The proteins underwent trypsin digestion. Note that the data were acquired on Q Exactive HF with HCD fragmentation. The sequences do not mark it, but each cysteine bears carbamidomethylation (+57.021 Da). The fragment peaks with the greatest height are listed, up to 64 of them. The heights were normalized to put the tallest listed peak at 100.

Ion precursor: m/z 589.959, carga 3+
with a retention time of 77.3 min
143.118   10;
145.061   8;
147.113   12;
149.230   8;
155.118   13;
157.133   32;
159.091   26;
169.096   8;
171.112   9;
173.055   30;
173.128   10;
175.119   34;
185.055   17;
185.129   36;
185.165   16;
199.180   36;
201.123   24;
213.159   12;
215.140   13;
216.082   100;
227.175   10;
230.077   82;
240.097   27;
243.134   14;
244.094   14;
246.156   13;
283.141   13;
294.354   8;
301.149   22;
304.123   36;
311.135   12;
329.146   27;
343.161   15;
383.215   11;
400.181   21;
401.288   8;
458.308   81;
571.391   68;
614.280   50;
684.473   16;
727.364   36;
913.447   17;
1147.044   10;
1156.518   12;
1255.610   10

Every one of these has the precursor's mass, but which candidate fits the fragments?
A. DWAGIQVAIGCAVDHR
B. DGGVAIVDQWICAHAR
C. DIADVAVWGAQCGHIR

DGGVAIVDQWICAHAR (B). b and y ions with a match: 1 for A, 12 for B and 1 for C.

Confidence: 0.99
Ion assignments: {"b3": 230.077, "y5": 614.280, "b8": 727.364, "y1": 175.119, "b2": 173.055, "b4": 329.146, "W immonium": 159.091, "a4": 301.149, "b5": 400.181, "y7": 913.447, "VDQ internal": 343.161, "y2": 246.156, "b4-H2O": 311.135, "y9": 1156.518, "y3": 383.215, "y10": 1255.610, "a2": 145.061}